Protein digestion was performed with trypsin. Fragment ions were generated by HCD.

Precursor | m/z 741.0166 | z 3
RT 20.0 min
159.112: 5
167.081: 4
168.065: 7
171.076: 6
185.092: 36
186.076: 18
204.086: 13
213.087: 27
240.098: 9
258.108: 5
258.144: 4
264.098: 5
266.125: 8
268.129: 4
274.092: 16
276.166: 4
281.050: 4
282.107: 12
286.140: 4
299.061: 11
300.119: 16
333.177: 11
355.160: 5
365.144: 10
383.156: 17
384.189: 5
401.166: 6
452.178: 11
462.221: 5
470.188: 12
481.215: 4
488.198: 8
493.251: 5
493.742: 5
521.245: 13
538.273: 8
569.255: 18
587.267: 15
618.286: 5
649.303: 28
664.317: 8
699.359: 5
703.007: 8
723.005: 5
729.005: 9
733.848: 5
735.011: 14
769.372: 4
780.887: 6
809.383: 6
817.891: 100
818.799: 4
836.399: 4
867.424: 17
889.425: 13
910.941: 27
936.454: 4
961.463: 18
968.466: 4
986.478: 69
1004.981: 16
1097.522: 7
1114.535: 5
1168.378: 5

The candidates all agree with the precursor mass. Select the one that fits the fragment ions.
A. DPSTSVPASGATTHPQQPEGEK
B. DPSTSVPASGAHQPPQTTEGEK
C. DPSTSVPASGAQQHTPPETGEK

Option B: DPSTSVPASGAHQPPQTTEGEK. The b and y ions that match come to 14 for A, 20 for B and 13 for C.

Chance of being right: 0.99
Annotated peaks: 333.177 is y3+, 462.221 is y4+, 664.317 is y6+, 889.425 is y8+, 986.478 is y9+, 493.742 is y9++, 1114.535 is y10+, 733.848 is y14++, 769.372 is y15++, 817.891 is y16++, 867.424 is y17++, 910.941 is y18++, 961.463 is y19++, 1004.981 is y20++, 213.087 is b2+, 300.119 is b3+, 401.166 is b4+, 488.198 is b5+, 587.267 is b6+, 618.286 is b13++, 258.144 is y2-H2O+, 968.466 is y9-H2O+, 809.383 is y16-NH3++, 282.107 is b3-H2O+, 383.156 is b4-H2O+, 470.188 is b5-H2O+, 569.255 is b6-H2O+, 185.092 is a2+, 735.011 is parent-H2O+++, 266.125 is internal-HQ, 268.129 is internal-PST-H2O, 286.140 is internal-PST, 384.189 is internal-PASGA, 521.245 is internal-PASGAH